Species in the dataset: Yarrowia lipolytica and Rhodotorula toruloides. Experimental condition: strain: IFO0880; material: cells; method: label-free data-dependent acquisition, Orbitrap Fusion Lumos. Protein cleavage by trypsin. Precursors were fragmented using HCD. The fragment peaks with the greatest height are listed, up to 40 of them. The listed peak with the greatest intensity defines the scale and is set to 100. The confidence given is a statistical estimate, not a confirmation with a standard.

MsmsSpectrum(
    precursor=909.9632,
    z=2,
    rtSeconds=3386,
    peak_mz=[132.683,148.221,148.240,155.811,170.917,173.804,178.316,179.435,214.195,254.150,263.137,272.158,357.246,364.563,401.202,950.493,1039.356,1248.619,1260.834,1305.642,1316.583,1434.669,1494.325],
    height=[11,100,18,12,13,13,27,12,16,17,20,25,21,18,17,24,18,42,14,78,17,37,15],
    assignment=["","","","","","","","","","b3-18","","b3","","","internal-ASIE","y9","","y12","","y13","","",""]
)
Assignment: IASIEGPSNGSAEVNFVK 90%
Precursor mass error: -2.3 ppm | Share of listed intensity explained: 35% | Cleavages seen: 4 of 17 | Neutral mass: 1817.912 Da | Order not shown by the fragments: I1-S3, I4-E5, P7-N9, G10-K18